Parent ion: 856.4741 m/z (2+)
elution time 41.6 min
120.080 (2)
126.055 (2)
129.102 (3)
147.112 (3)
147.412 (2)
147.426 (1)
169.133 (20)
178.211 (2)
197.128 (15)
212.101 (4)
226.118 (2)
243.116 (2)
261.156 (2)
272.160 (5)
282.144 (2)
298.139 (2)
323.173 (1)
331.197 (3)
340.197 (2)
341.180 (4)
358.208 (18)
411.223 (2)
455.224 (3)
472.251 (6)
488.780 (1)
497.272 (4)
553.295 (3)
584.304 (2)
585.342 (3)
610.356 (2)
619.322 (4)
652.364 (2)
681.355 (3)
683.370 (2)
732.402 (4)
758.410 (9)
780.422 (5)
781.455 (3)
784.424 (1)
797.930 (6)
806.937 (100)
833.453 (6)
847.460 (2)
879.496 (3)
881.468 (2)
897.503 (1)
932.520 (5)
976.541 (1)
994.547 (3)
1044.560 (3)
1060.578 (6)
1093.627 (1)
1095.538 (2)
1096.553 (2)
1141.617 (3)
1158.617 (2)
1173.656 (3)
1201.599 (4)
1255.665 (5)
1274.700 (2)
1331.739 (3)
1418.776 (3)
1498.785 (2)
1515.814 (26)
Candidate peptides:
#1 VPPSGTIQVTLFNPNK (secure)
PTMs: none
Molecular formula: C78H126N20O23
Matched intensity: 81%
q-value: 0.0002
Peak identities: 806.94 y15(2+); 1515.81 y14; 169.13 a2; 358.21 y3; 197.13 b2; 758.41 y14(2+); 472.25 y4; 1060.58 y9; 833.45 y7; 797.93 y15-H2O(2+); 272.16 internal GTI; 780.42 b8; 932.52 y8; 341.18 y3-NH3; 619.32 y5; 732.40 y6; 212.10 internal NP; 1418.78 y13; 1331.74 y12; 455.22 y4-NH3; 879.50 b9; 1173.66 y10; 129.10 y1-H2O; 553.30 internal PPSGTI; 147.11 y1; 120.08 imm. F; 1274.70 y11; 282.14 internal PPS; 340.20 y3-H2O; 261.16 y2; 584.30 internal PSGTIQ; 1498.79 y14-NH3; 652.36 b7; 847.46 precursor-H2O(2+); 1093.63 b11

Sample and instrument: Synthetic tryptic peptides representing human proteins were made in pools of about 1,000 peptides and measured by LC-MS/MS. Runs differ by peptide pool and by fragmentation method (HCD, CID, ETD, EThCD), to build a spectral library for deep-learning spectrum prediction. Sample conditions: run type: standard; material: synthetic tryptic peptide pool. MS2 spectra: HCD, acquired on Orbitrap Fusion ETD. Sample: chemically synthesised peptides.